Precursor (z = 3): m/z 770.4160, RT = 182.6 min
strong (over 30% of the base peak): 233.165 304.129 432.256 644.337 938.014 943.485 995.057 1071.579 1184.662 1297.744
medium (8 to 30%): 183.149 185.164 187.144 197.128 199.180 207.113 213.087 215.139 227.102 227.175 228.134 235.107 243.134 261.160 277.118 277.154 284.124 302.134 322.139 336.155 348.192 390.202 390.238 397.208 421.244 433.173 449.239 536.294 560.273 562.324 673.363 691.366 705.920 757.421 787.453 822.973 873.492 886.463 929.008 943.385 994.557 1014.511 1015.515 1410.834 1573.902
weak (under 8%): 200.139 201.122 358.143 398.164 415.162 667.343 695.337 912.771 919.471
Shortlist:
* SSFLETAYLLIKGELPDKER: 99%
Modified residues: none
Monoisotopic mass: 2308.2315 Da
Mass error: -2.3 ppm
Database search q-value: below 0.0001
Protein match: Citrate synthase (gltA, Q8KBF3)
Protein positions: 88-107
Observed mass: 2308.226 Da
What each peak is: 199.180: int LL-CO; 207.113: int SF-CO; 213.087: int PD; 215.139: int LE-CO; 227.175: int LL; 233.165: int FL-CO; 235.107: int SF; 243.134: int LE; 261.160: int FL; 277.154: int YL; 284.124: int ETA-H2O; 302.134: int ETA; 304.129: b3-H2O; 322.139: b3; 336.155: int TAY; 348.192: int SFL; 390.202: int FLE; 390.238: int YLL; 397.208: int GELP; 432.256: y3; 449.239: int TAYL; 536.294: y9++; 644.337: y5; 705.920: y12++; 757.421: y6; 787.453: y13++; 822.973: y14++; 873.492: y15++; 886.463: y7; 929.008: y16-H2O++; 938.014: y16++; 943.485: y8; 994.557: y17++; 995.057: y17++ 13C; 1071.579: y9; 1184.662: y10; 1297.744: y11; 1410.834: y12; 1573.902: y13

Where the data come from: Sample origin: Chlorobaculum tepidum TLS. The sample: material: whole cell lysate; time: 40 hours post incubation. The peptides result from digestion with trypsin. Frag. method: HCD.